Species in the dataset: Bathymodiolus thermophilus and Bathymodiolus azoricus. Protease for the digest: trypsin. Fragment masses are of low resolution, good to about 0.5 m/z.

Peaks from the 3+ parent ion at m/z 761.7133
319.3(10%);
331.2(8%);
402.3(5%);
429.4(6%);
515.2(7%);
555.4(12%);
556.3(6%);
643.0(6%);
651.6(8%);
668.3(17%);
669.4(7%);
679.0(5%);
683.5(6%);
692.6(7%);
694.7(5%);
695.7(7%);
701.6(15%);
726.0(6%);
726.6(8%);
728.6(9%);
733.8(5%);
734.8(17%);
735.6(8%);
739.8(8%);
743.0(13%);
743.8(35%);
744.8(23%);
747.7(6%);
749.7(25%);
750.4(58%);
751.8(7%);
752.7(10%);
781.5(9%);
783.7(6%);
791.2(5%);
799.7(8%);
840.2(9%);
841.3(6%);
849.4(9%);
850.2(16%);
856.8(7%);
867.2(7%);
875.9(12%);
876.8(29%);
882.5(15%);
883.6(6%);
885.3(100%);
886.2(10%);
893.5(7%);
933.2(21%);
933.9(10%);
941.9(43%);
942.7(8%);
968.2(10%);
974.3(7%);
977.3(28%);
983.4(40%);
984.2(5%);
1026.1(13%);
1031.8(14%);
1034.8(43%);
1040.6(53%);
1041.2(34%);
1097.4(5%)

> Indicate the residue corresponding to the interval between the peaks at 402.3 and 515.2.
Measured gap 112.9 versus residue mass 113.1: a match to leucine or isoleucine (L/I).

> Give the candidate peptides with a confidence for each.
TNDAIADDEKNNTTLIHVNGK 99%

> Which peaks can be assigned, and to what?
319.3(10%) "?";
331.2(8%) "b3";
402.3(5%) "b4";
429.4(6%) "?";
515.2(7%) "b5";
555.4(12%) "?";
556.3(6%) "?";
643.0(6%) "?";
651.6(8%) "b12++ or y18+++";
668.3(17%) "?";
669.4(7%) "?";
679.0(5%) "?";
683.5(6%) "?";
692.6(7%) "?";
694.7(5%) "?";
695.7(7%) "?";
701.6(15%) "?";
726.0(6%) "?";
726.6(8%) "?";
728.6(9%) "?";
733.8(5%) "?";
734.8(17%) "y13++";
735.6(8%) "?";
739.8(8%) "?";
743.0(13%) "?";
743.8(35%) "b14-H2O++ or b14-NH3++";
744.8(23%) "?";
747.7(6%) "?";
749.7(25%) "?";
750.4(58%) "?";
751.8(7%) "?";
752.7(10%) "b14++";
781.5(9%) "?";
783.7(6%) "?";
791.2(5%) "?";
799.7(8%) "?";
840.2(9%) "?";
841.3(6%) "?";
849.4(9%) "y15++";
850.2(16%) "?";
856.8(7%) "?";
867.2(7%) "?";
875.9(12%) "?";
876.8(29%) "?";
882.5(15%) "?";
883.6(6%) "?";
885.3(100%) "y16++";
886.2(10%) "?";
893.5(7%) "?";
933.2(21%) "?";
933.9(10%) "b17++";
941.9(43%) "y17++";
942.7(8%) "?";
968.2(10%) "?";
974.3(7%) "?";
977.3(28%) "y18++";
983.4(40%) "b18++";
984.2(5%) "?";
1026.1(13%) "?";
1031.8(14%) "?";
1034.8(43%) "y19++";
1040.6(53%) "b19++";
1041.2(34%) "?";
1097.4(5%) "?"

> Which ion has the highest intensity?
The peak at m/z 885.3 is the ion y16++, which here means the last 16 residues (ADDEKNNTTLIHVNGK), charge 2+.

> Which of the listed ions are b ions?
b3, b4, b5, b14, b17, b18 and b19.

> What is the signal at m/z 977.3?
The identity of the m/z 977.3 peak is y18++: the last 18 residues (AIADDEKNNTTLIHVNGK), charge 2+.

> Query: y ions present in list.
y13, y15, y16, y17, y18 and y19.